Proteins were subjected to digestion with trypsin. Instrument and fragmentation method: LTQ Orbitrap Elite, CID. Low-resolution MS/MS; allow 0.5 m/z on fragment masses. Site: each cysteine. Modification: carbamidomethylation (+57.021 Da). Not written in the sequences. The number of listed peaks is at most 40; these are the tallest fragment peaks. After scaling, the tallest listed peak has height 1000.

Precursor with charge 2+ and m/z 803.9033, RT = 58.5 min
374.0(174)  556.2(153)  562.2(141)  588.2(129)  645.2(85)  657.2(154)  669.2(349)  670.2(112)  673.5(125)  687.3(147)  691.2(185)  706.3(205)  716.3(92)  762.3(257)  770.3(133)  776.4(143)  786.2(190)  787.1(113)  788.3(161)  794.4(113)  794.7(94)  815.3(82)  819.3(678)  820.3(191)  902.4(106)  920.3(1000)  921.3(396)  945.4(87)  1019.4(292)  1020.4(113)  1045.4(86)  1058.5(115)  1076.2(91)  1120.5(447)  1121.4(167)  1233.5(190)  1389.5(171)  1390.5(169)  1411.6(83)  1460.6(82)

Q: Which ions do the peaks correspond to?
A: y6 (562.2) | y7 (691.2) | y8 (762.3) | y9 (819.3) | y10 (920.3) | y11 (1019.4) | y12 (1120.5) | y13 (1233.5) | b3 (374.0) | b5 (588.2) | b6 (687.3) | b7 (788.3) | b10 (1045.4) | b14 (1389.5) | b15 (1460.6) | y10-H2O (902.4) | b6-H2O (669.2) | b7-H2O (770.3) | prec-H2O(2+) (794.7) | b6-H2O isotope (670.2) | y9 isotope (820.3) | y10 isotope (921.3) | y11 isotope (1020.4) | y12 isotope (1121.4) | b14 isotope (1390.5)

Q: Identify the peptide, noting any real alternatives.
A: MLEITVTGAESDAAAK
Confidence: 99%